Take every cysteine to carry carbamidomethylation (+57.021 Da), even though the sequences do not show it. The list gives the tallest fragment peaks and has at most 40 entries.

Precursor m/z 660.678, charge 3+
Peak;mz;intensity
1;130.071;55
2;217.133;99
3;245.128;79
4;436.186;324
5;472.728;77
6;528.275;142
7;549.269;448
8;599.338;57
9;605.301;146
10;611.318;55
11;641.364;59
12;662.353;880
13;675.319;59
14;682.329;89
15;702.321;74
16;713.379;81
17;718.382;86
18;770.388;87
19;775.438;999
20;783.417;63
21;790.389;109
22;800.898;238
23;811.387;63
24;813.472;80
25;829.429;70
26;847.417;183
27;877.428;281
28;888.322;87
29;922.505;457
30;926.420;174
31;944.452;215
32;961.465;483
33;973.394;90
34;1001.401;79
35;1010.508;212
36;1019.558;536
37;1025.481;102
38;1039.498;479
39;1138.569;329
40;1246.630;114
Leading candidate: TM[+15.9949]KVELENPFILLCEK [very strong]
Mods: oxidation on M2
Monoisotopic mass: 1979.0108 Da
Cleavages seen: 9 of 15
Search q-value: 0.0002
Measured neutral mass: 1979.012 Da
Order taken from the database: T1-E5, C14-K16
Ions assigned:
  217.133 int PF-28
  245.128 int PF
  436.186 y3
  472.728 b8-17^2
  549.269 y4
  605.301 b5
  662.353 y5
  718.382 b6
  775.438 y6
  847.417 b7
  922.505 y7
  961.465 b8
  1019.558 y8

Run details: Derived from Polytomella sp. SAG 198.80. Sample conditions: strain: SAG 198.80; material: cells; medium: HBP medium with butyrate (1 gC/L); time: exponential growth phase. Peptides were produced with trypsin as the protease. Source instrument: Q Exactive HF.